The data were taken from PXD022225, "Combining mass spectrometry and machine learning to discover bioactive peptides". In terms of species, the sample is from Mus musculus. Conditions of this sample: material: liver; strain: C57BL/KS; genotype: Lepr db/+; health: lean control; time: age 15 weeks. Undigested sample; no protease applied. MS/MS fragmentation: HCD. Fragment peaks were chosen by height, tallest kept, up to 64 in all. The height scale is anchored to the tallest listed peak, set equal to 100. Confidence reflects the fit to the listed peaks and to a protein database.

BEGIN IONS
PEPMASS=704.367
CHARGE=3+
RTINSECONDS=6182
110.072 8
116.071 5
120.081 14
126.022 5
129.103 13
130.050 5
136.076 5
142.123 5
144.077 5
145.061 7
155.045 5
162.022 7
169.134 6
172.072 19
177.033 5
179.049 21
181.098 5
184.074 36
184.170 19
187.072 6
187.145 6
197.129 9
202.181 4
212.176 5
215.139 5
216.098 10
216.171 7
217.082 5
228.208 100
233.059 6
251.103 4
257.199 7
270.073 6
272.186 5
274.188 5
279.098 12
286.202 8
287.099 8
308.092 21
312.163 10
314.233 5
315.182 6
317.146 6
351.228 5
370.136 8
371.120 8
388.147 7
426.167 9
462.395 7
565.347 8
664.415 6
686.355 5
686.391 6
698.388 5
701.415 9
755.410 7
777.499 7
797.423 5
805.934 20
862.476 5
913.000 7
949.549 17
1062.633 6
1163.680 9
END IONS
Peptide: NGDTITNTMTLGDIVYKRV, probability 0.99
PTMs: none; Formula: C90H151N25O31S; Intensity explained: 29%; Bonds covered: 13 of 18; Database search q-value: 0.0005; Protein: Fatty acid-binding protein, liver (Fabp1, P12710); Position in protein: 105-123; Neutral mass: 2110.079 Da; Order not fixed by the main ion series: N1-G2, T8-M9, G12-D13, Y16-K17, R18-V19
Ions assigned: {"274.188": "y2", "565.347": "y4", "664.415": "y5", "777.499": "y6", "949.549": "y8", "1062.633": "y9", "1163.680": "y10", "698.388": "y12 2+", "755.410": "y13 2+", "805.934": "y14 2+", "862.476": "y15 2+", "913.000": "y16 2+", "172.072": "b2", "287.099": "b3", "388.147": "b4", "797.423": "y14-NH3 2+", "155.045": "b2-NH3", "270.073": "b3-NH3", "370.136": "b4-H2O", "371.120": "b4-NH3", "144.077": "a2", "317.146": "internal TNT", "136.076": "immonium Y"}